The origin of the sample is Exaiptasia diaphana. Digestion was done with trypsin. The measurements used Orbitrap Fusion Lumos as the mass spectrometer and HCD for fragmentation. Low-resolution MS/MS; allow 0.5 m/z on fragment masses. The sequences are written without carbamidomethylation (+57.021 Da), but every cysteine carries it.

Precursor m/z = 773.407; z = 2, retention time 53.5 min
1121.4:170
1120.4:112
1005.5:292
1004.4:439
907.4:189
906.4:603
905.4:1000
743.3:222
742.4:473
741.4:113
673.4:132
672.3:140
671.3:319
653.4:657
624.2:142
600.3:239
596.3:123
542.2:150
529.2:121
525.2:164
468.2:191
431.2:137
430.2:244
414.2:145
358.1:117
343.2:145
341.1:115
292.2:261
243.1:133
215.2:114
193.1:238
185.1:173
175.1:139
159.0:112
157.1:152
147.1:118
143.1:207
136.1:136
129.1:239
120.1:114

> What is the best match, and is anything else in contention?
ALDNQVYAAAVSPAR
Match confidence: firm

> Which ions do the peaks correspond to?
y(9) 905.4, y(9) 13C 906.4, y(8) 742.4, y(10) 1004.4, y(7) 671.3, y(10) 13C 1005.5, y(4) 430.2, y(6) 600.3, y(8) 13C 743.3, b(2) 185.1, b(5)-NH3 525.2, a(2) or y(1)-H2O 157.1, b(5) 542.2, b(4) 414.2, y(3) 343.2, b(6)-NH3 624.2, y(7) 13C 672.3, y(1) 175.1, immonium Y 136.1, y(5) 529.2

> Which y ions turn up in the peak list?
y1, y3, y4, y5, y6, y7, y8, y9 and y10.

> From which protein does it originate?
omega-amidase (A0A913WRT9), residues 198 to 212.

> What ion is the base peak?
Ion: y(9). m/z: 905.4. Corresponds to the last 9 residues (YAAAVSPAR), charge 1+.